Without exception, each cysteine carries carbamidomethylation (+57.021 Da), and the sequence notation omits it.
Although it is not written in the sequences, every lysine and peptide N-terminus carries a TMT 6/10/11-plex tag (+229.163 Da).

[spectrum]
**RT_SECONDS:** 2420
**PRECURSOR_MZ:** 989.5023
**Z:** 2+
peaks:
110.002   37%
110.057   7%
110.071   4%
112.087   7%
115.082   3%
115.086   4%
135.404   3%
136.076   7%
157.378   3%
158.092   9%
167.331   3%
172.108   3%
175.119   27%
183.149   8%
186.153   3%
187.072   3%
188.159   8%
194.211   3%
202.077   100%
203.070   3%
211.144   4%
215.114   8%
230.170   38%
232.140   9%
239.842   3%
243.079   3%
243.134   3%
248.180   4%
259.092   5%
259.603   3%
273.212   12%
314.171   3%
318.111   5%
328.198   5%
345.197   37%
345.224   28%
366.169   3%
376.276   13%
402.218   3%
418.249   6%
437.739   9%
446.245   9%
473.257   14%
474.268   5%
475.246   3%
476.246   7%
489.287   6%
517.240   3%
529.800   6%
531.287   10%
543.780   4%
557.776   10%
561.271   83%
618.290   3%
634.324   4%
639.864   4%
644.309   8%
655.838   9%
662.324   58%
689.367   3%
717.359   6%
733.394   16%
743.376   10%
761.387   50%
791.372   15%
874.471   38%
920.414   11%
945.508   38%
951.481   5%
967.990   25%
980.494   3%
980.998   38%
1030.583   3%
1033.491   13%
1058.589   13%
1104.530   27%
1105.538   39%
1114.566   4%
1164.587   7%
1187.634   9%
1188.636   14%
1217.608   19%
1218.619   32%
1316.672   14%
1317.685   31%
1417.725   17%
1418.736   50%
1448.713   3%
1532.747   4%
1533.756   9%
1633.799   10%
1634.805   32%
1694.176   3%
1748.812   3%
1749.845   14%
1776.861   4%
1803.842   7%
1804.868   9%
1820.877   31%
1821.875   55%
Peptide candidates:
  DTDTVIAIEEMGEIGR - secure, 99%
Elemental formula: C80[13C]4H141N20[15N]O31S; Precursor mass error: -1.4 ppm; Cleavages seen: 15 of 15; From protein: Polyribonucleotide nucleotidyltransferase (pnp, A0A411DQJ8); Residues: 590-605; Measured neutral mass: 1976.990 Da
Annotated peaks: imm R-NH3 = 112.087, y1-NH3 = 158.092, y1 = 175.119, internal-GE = 187.072, y2-NH3 = 215.114, intact tag = 230.170, y2 = 232.140, internal-IE = 243.134, internal-EE = 259.092, internal-AIE = 314.171, internal-EMG = 318.111, y3-NH3 = 328.198, b1 = 345.197, y3 = 345.224, a2 = 418.249, b2 = 446.245, y4 = 474.268, y5 = 531.287, b3 = 561.271, a4 = 634.324, b4-H2O = 644.309, b4 = 662.324, a5 = 733.394, b5-H2O = 743.376, b5 = 761.387, y7 = 791.372, b6 = 874.471, y8 = 920.414, b7 = 945.508, precursor-H2O^2 = 980.494, precursor-NH3^2 = 980.998, y9 = 1033.491, b8 = 1058.589, y10 = 1104.530, b9 = 1187.634, b9 iso1 = 1188.636, y11 = 1217.608, b10 = 1316.672, y13 = 1417.725, y14 = 1532.747

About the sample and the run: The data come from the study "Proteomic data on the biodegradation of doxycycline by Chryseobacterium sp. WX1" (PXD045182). The sample material stems from Chryseobacterium sp. P567. A doxycycline-degrading bacterium, Chryseobacterium sp. WX1, was studied to understand the molecular basis of doxycycline degradation. Cells were grown in triplicate in degradation medium with or without doxycycline (50 mg/L) for 24 h, and proteomes were compared by TMT-labelled quantitative proteomics, with the pooled TMT sample fractionated into 14 runs. Experimental condition: strain: WX1; material: cells; time: 24 h; medium: doxycycline degradation medium. The proteins were cleaved with trypsin. Instrument = Orbitrap Exploris 480; fragmentation = HCD.